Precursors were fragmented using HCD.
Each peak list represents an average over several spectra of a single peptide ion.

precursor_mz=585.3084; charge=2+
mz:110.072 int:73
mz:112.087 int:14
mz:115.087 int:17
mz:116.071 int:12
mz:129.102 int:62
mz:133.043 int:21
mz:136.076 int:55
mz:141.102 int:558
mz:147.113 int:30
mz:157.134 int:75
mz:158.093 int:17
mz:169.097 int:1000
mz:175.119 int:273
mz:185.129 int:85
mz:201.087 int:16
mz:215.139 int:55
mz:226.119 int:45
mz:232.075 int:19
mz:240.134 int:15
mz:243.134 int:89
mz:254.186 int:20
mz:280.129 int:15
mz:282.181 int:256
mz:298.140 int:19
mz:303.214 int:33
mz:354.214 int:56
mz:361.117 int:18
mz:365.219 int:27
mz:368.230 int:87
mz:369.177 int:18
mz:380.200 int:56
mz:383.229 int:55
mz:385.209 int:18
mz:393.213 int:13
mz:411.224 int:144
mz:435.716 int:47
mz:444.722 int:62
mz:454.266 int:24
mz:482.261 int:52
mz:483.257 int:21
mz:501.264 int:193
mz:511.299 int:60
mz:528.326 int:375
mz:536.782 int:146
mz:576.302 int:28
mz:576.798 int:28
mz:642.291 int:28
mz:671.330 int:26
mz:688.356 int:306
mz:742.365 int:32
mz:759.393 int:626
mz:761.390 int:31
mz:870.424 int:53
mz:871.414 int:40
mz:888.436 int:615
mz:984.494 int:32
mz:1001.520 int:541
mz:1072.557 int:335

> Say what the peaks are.
112.087 → imm R-NH3
133.043 → imm C(cam)
141.102 → a2+
157.134 → int. AL-CO
158.093 → y1-NH3+
169.097 → b2+
175.119 → y1+
185.129 → int. AL
201.087 → int. EA
215.139 → int. LE-CO
226.119 → int. PQ
232.075 → int. AC[Carbamidomethyl]
243.134 → int. LE
254.186 → a3+
282.181 → b3+
303.214 → y2+
354.214 → int. PQK
361.117 → int. EAC[Carbamidomethyl]
380.200 → y6++
383.229 → a4+
385.209 → int. ALEA
393.213 → b4-H2O+
411.224 → b4+
435.716 → y7-H2O++
444.722 → y7++
454.266 → a5+
482.261 → b5+
483.257 → b5+ 13C
501.264 → y8++
511.299 → y4-NH3+
528.326 → y4+
536.782 → y9++
576.302 → prec-H2O++
576.798 → prec-NH3++
642.291 → b6+
671.330 → y5-NH3+
688.356 → y5+
742.365 → y6-NH3+
759.393 → y6+
870.424 → y7-H2O+
871.414 → y7-NH3+
888.436 → y7+
984.494 → y8-NH3+
1001.520 → y8+
1072.557 → y9+

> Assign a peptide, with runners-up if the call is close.
PALEAC[Carbamidomethyl]PQKR
Probability: 99%

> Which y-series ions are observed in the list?
y1, y2, y4, y5, y6, y7, y8 and y9.